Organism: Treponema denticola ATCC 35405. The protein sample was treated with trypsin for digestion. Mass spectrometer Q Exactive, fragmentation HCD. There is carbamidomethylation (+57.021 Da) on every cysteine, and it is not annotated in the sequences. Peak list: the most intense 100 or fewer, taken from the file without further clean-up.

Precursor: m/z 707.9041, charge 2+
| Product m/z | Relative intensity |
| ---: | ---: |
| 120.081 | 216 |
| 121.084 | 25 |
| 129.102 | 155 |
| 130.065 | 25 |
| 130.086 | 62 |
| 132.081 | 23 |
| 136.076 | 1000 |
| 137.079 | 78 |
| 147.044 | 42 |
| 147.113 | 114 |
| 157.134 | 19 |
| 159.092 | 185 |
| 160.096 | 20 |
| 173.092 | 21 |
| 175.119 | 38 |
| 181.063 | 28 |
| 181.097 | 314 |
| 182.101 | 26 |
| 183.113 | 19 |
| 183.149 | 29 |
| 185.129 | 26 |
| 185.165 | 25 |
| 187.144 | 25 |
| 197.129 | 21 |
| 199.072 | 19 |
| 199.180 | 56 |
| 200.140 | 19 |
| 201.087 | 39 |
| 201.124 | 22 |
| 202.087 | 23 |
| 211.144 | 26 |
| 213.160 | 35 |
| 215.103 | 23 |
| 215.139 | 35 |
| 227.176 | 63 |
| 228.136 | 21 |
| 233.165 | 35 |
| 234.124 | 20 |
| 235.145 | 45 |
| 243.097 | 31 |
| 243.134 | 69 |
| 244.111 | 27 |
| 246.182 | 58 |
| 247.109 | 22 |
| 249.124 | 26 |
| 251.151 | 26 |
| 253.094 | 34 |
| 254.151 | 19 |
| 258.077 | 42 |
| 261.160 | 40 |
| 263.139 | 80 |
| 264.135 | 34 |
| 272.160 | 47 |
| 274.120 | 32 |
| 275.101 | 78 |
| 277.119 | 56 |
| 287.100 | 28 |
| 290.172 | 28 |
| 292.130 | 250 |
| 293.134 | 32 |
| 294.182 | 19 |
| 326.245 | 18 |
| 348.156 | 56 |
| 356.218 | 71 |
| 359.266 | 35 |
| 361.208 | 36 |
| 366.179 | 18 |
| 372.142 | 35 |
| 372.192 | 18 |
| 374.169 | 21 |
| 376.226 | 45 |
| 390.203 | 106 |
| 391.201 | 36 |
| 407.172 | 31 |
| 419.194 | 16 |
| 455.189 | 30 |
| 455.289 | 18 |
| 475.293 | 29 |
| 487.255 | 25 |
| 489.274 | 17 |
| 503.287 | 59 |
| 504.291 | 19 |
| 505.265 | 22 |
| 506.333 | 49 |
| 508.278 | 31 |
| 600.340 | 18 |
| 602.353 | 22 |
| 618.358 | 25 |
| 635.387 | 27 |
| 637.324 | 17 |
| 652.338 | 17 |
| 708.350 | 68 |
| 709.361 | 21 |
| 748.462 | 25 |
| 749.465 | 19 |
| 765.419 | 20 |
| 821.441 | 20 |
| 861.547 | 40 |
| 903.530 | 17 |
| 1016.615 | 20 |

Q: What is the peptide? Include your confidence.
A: YQYVLLEFIVK (0.99)

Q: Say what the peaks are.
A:
147.113 → y1
246.182 → y2
359.266 → y3
506.333 → y4
748.462 → y6
861.547 → y7
292.130 → b2
455.189 → b3
129.102 → y1-H2O
130.086 → y1-NH3
274.120 → b2-H2O
275.101 → b2-NH3
264.135 → a2
185.165 → internal VL-CO
199.180 → internal LL-CO
213.160 → internal VL
215.139 → internal LE-CO
227.176 → internal LL
233.165 → internal FI-CO
235.145 → internal YV-CO
243.134 → internal LE
249.124 → internal EF-CO
261.160 → internal FI
263.139 → internal YV
277.119 → internal EF
326.245 → internal VLL
356.218 → internal LLE
372.192 → internal LEF-H2O
376.226 → internal YVL
390.203 → internal LEF
391.201 → internal QYV
455.289 → internal VLLE
489.274 → internal EFIV
503.287 → internal LLEF
120.081 → F immonium
136.076 → Y immonium
121.084 → F immonium isotope
137.079 → Y immonium isotope
293.134 → b2 isotope
504.291 → internal LLEF isotope
749.465 → y6 isotope

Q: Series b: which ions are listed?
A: b2 and b3.